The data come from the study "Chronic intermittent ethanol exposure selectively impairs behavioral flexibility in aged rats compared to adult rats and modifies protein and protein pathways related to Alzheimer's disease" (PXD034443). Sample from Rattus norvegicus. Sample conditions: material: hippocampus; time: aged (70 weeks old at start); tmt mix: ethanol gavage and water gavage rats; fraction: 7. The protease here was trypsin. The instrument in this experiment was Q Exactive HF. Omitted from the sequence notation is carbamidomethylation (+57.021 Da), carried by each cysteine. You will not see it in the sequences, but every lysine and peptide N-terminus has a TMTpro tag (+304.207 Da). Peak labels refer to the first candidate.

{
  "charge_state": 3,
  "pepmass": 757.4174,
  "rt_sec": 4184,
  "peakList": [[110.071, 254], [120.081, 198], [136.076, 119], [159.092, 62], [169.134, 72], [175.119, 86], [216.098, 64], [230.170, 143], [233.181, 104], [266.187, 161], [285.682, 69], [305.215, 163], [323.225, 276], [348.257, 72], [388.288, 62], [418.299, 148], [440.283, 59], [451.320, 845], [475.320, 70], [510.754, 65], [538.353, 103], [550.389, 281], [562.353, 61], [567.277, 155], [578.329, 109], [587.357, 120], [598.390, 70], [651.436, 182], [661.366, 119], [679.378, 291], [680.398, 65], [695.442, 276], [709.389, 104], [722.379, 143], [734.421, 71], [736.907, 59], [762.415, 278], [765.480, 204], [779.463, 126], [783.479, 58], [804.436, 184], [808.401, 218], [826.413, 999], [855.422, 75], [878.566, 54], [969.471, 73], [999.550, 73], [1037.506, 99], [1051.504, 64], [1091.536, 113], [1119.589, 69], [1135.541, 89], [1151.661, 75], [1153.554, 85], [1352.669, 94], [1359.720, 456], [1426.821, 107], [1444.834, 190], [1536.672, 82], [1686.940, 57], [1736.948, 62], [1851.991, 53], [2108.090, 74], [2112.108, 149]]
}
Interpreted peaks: int NT 216.098, tag ion 305.215, b1 418.299, y1 451.320, y2 550.389, int PPVGTD 567.277, b2 578.329, y3 651.436, b3-H2O 661.366, b3 679.378, b4-CH4SO 762.415, y4 765.480, b4-H2O 808.401, b4 826.413, y5 878.566, b7 1119.589, y8 1151.661, y11-H2O 1426.821, y11 1444.834
Best hit: LCTM(ox)PPVGTDLNTVK [0.99]
PTMs: oxidation on M4
Share of listed intensity explained: 48%
Stretches of unproven order: P5-V7, G8-D10